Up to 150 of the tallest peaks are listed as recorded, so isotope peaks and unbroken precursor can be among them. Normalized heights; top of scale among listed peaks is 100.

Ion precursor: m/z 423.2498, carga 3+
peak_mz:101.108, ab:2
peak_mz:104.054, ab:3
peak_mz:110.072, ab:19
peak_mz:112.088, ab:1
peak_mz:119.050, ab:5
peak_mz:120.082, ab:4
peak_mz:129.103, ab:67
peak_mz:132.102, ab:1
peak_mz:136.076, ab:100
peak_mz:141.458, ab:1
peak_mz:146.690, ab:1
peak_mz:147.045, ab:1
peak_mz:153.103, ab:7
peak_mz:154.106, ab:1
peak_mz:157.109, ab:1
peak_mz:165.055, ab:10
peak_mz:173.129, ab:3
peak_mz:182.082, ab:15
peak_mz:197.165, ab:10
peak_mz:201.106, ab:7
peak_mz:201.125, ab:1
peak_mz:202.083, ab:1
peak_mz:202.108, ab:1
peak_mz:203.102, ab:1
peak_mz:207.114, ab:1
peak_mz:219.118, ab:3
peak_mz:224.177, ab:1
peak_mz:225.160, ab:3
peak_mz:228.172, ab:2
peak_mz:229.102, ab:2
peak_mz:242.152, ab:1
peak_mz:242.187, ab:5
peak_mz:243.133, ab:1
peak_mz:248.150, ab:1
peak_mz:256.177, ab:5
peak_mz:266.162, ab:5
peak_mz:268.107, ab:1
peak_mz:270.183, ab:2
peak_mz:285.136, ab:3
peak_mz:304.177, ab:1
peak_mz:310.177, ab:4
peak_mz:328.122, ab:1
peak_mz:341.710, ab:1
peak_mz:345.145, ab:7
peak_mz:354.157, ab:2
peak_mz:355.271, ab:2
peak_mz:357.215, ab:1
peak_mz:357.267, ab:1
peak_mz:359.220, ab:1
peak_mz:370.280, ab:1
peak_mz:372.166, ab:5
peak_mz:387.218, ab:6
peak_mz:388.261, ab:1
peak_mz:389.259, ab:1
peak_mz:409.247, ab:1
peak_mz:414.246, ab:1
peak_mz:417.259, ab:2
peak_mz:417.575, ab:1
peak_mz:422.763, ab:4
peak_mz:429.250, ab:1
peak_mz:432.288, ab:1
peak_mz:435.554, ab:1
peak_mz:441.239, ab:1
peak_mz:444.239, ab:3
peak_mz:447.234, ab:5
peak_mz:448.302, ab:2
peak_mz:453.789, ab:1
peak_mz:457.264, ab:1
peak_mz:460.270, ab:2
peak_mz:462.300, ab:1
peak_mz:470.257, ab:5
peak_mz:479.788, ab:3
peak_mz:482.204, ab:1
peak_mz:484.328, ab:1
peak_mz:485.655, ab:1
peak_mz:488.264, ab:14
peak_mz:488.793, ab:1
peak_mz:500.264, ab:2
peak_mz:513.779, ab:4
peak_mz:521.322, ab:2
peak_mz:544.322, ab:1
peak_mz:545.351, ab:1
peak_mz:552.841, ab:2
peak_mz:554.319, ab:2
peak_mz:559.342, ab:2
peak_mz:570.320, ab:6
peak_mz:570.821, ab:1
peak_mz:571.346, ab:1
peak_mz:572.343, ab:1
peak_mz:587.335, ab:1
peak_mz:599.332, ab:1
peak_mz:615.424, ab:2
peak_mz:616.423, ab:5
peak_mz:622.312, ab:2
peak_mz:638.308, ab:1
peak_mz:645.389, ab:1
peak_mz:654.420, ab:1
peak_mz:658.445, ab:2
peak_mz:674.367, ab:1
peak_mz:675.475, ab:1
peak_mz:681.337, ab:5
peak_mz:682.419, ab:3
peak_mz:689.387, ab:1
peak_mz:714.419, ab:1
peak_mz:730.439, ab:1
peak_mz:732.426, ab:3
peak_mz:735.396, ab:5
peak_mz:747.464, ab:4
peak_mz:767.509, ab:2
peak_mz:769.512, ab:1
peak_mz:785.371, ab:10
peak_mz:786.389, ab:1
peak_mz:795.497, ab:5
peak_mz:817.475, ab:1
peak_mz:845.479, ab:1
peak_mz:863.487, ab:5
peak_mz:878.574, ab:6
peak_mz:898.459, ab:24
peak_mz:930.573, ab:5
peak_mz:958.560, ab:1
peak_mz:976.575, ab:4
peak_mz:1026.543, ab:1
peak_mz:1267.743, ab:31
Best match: KLKLFRHYY - high, 99%
Calculated monoisotopic mass: 1266.7237 Da; Intensity explained: 40%; Precursor neutral mass: 1266.728 Da; Residues the ladder does not order: none
Assigned peaks: 101.11 = a(1), 110.07 = H immonium, 112.09 = R-NH3 immonium, 120.08 = F immonium, 136.08 = Y immonium, 182.08 = y(1), 224.18 = b(2)-H2O, 225.16 = b(2)-NH3, 242.19 = b(2), 304.18 = int(FR), 345.15 = y(2), 355.27 = int(LKL), 370.28 = b(3), 417.26 = int(LFR), 417.58 = parent-NH3³⁺, 441.24 = int(FRH), 453.79 = b(7)-NH3²⁺, 462.30 = b(7)²⁺, 482.20 = y(3), 513.78 = y(7)²⁺, 554.32 = int(LFRH), 570.32 = y(8)²⁺, 570.82 = y(8)²⁺ iso1, 638.31 = y(4), 769.51 = b(6)-NH3, 785.37 = y(5), 898.46 = y(6), 1026.54 = y(7)
Probably mixed in: RVMTVSFHKY, charge 3, m/z 423.23; its peaks: 256.18 = b(2), 310.18 = y(2), 387.22 = b(3), 447.23 = y(3), 488.26 = b(4), 587.34 = b(5), 674.37 = b(6), 681.34 = y(5)

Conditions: Sample species: Homo sapiens. Sample details: extract: MHC class I immunoprecipitated peptides. Undigested sample; no protease applied. The instrument used was orbitrap.